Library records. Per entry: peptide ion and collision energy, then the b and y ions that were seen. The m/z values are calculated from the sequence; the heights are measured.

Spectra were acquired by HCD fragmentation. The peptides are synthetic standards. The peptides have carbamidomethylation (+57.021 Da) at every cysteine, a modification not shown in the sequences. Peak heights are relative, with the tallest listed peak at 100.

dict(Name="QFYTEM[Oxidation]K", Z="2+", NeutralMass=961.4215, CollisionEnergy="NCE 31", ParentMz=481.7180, mz=[834.370,816.323,687.302,669.288,524.238,439.198,423.191,344.155,294.148,276.134,147.113], i=[4,3,72,13,100,3,32,22,63,14,29], annotation=["y6","b6","y5","b5","y4","b3","y3","y5^2","y2","b2","y1"])

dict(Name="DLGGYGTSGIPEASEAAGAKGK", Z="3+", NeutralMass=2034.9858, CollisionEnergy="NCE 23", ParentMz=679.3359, mz=[1372.707,1285.675,1228.653,1115.569,1018.516,1018.484,921.431,904.445,889.474,875.934,847.423,818.437,808.347,765.892,751.326,737.381,731.405,686.857,664.294,643.341,614.830,602.362,563.246,558.288,531.325,506.225,460.288,445.241,409.722,403.266,343.161,332.229,286.140,229.118,204.134,147.113], i=[1,1,1,19,1,1,2,100,1,23,25,1,1,83,1,17,1,19,2,9,2,2,3,19,1,12,1,1,1,1,13,1,7,21,1,1], annotation=["y15","y14","y13","y12","y11","b11","b10","y20^2","y10","y19^2","y18^2","y9","b9","y17^2","b8","y16^2","y8","y15^2","b7","y14^2","y13^2","y7","b6","y12^2","y6","b5","y5","y10^2","y9^2","y4","b4","y3","b3","b2","y2","y1"])

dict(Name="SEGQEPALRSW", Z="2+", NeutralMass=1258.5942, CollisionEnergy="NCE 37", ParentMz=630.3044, mz=[1172.569,1055.512,1043.527,986.505,968.480,858.447,729.404,632.352,561.314,531.205,448.230,402.162,365.206,316.679,292.129,274.103,217.082,205.097], i=[1,1,16,2,1,19,100,7,6,2,8,4,8,1,4,4,24,2], annotation=["y10","b10","y9","y8","b9","y7","y6","y5","y4","b5","y3","b4","y6^2","y5^2","y2","b3","b2","y1"])

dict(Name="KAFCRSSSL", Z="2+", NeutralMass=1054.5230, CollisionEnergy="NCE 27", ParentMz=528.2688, mz=[927.435,924.436,856.398,837.404,750.372,709.330,663.340,549.299,507.238,464.221,462.721,428.703,419.205,393.198,375.689,347.208,332.173,219.134,200.139], i=[100,2,76,3,1,19,2,5,1,1,17,3,7,1,2,3,1,5,11], annotation=["y8","b8","y7","b7","b6","y6","b5","y5","b4","y8^2","b8^2","y7^2","b7^2","y4","b6^2","b3","b5^2","y2","b2"])

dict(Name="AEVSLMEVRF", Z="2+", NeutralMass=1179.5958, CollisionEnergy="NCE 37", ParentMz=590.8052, mz=[980.523,881.455,794.423,681.339,550.298,421.256,322.187,300.155,201.087,166.086], i=[36,86,27,43,18,24,11,6,56,100], annotation=["y8","y7","y6","y5","y4","y3","y2","b3","b2","y1"])

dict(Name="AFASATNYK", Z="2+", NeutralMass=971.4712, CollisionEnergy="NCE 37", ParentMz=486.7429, mz=[901.441,754.373,683.336,596.304,525.267,424.219,377.182,310.176,290.150,219.113,147.113], i=[2,68,52,25,35,36,2,50,7,100,14], annotation=["y8","y7","y6","y5","y4","y3","b4","y2","b3","b2","y1"])

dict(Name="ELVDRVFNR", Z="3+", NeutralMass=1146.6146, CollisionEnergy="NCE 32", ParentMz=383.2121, mz=[535.299,509.793,453.251,436.230,403.717,346.204,289.162,243.134,175.119], i=[14,9,100,17,75,40,6,1,12], annotation=["y4","y8^2","y7^2","y3","y6^2","y5^2","y2","b2","y1"])

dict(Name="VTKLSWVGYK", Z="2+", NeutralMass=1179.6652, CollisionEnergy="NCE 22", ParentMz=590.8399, mz=[1081.604,1034.567,980.556,871.504,852.461,814.482,739.377,652.345,541.306,529.334,490.782,466.266,442.302,367.198,329.218,310.176,201.123,147.113], i=[3,8,26,3,53,5,46,8,58,6,100,4,19,13,12,3,18,9], annotation=["y9","b9","y8","b8","y7","b7","y6","y5","y9^2","b5","y8^2","y4","b4","y3","b3","y2","b2","y1"])

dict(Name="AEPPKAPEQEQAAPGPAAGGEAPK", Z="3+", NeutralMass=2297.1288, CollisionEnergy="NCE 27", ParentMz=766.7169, mz=[1501.728,1350.665,1347.654,1276.617,1221.622,1205.580,1093.564,1077.521,1049.532,1022.527,1001.005,992.474,952.479,951.489,948.479,927.953,854.437,852.913,820.420,797.415,751.368,722.857,700.362,691.377,675.836,674.331,638.812,629.325,611.315,603.293,594.325,558.288,547.285,539.264,523.287,511.767,501.267,476.248,474.743,427.722,399.211,315.203,298.140,244.166,201.087,147.113], i=[1,1,9,2,1,1,5,5,12,11,3,1,46,100,3,1,8,1,1,9,1,1,10,1,1,13,19,4,1,8,2,4,2,15,1,12,2,62,1,2,8,1,2,5,12,1], annotation=["b15","y15","b13","b12","y14","b11","y13","b10","y22^2","y12","y21^2","b21^2","y20^2","y11","b9","b20^2","y10","y18^2","b8","y9","b15^2","b14^2","y8","b7","y15^2","b13^2","b12^2","y7","y14^2","b11^2","b6","y6","y13^2","b10^2","b5","y12^2","y5","y11^2","b9^2","y10^2","y9^2","y3","b3","y2","b2","y1"])

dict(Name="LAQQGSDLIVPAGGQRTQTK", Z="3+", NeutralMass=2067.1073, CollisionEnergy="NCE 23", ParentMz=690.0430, mz=[1142.628,1043.559,1025.563,978.019,942.500,926.494,878.471,814.442,813.410,785.931,742.415,700.326,684.902,628.359,585.299,571.817,522.283,498.267,441.246,313.187,185.128,147.113], i=[1,13,5,6,19,4,64,100,5,17,14,3,11,19,4,21,36,4,17,24,11,1], annotation=["y11","y10","b10","y19^2","y18^2","b9","y17^2","y16^2","b8","y15^2","y14^2","b7","y13^2","y12^2","b6","y11^2","y10^2","b5","b4","b3","b2","y1"])

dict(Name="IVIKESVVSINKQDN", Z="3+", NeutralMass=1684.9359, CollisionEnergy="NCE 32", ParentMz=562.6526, mz=[1232.612,1103.569,955.582,917.469,868.550,818.400,786.933,777.448,769.482,737.399,731.368,680.857,670.413,618.284,583.381,504.241,478.295,459.238,454.339,434.779,409.704,385.245,376.146,366.188,326.244,248.088,213.160,133.061], i=[2,1,12,11,13,75,3,4,69,10,25,5,29,100,12,29,4,2,4,1,2,2,16,6,6,7,45,26], annotation=["y11","y10","b9","y8","b8","y7","y14^2","b14^2","b7","y13^2","y6","y12^2","b6","y5","b5","y4","b9^2","y8^2","b4","b8^2","y7^2","b7^2","y3","y6^2","b3","y2","b2","y1"])

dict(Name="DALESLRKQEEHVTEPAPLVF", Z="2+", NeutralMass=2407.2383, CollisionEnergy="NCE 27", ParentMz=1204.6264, mz=[1535.781,1436.713,1299.654,1238.642,1170.611,1147.113,1122.087,1111.594,1109.599,1072.553,1055.052,1041.569,1016.011,990.531,972.540,967.484,931.966,913.510,890.473,883.439,873.472,818.918,785.415,772.424,768.394,718.860,643.381,546.329,475.292,300.155,265.155], i=[2,2,7,3,7,11,100,2,8,45,2,5,6,5,3,80,10,5,1,34,7,6,4,7,10,2,67,3,49,1,5], annotation=["b13","b12","b11","y11","b10","y20^2","b20^2","y19^2","y10","b19^2","y18^2","b9","b18^2","y17^2","y9","b17^2","b16^2","b8","y15^2","b15^2","y8","b14^2","b7","y7","b13^2","b12^2","y6","y5","y4","b3","y2"])